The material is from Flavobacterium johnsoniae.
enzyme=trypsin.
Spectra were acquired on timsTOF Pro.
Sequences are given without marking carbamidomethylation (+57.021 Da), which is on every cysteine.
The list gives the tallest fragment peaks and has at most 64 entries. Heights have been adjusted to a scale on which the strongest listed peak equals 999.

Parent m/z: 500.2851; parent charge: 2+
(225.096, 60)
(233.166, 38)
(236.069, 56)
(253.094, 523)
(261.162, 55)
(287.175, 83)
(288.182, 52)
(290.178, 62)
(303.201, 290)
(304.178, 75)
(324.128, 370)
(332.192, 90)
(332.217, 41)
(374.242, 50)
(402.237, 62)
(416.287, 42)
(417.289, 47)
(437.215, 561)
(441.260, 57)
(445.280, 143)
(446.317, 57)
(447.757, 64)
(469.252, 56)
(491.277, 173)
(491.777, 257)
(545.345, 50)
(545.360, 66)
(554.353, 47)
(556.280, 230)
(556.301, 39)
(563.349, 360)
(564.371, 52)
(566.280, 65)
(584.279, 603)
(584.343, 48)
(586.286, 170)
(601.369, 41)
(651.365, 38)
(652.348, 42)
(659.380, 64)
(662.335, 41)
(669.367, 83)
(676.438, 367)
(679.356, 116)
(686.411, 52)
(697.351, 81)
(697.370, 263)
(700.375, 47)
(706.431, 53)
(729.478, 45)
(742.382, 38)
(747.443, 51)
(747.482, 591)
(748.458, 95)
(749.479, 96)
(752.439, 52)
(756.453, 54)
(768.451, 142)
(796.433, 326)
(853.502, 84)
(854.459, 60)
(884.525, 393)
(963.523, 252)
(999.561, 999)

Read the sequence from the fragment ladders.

Precursor: m/z 500.2851; charge: 2+; neutral mass: 998.556 Da.

y ladder from the C-terminus, baseline water + proton = 19.018:
y 303.201: +284.183 = maybe K + R; order not shown
y 416.287: +113.086 = L/I
y 563.349: +147.062 = F
y 676.438: +113.089 = L/I
y 747.482: +71.044 = A
y 884.525: +137.043 = H
Going from the last y ion to the whole peptide (MH+): 115.04 = D

b series, N-terminal end first, starting from the mass of a proton (1.007):
b2 253.094: +252.087 = maybe D + H; order not shown
b3 324.128: +71.034 = A
b4 437.215: +113.087 = L/I
b5 584.279: +147.064 = F
b6 697.370: +113.091 = L/I
b7 796.433: +99.063 = V
Step from the last b ion to MH+ less water: 185.12 = maybe G + K; order not shown

From these steps alone: DHALFLV(185.12 Da). Mass does not tell L from I, so L stands for either.

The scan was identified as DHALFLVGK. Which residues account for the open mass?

185.12 = GK (calculated 185.116)
Total: 998.555 Da calculated, 998.556 Da from the precursor.

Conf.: 99%
Fragment assignments: prec at 999.561, b5 at 584.279, y7 at 747.482, b4 at 437.215, b2 at 253.094, y8 at 884.525, b3 at 324.128, y6 at 676.438, y5 at 563.349, b7 at 796.433, y3 at 303.201, b6 at 697.370, prec-NH3^2 at 491.777, prec-H2O^2 at 491.277, internal-ALFL at 445.280, b6-H2O at 679.356, a6 at 669.367, b5-H2O at 566.280, a2 at 225.096, internal-HALF at 469.252, y7^2 at 374.242, y4 at 416.287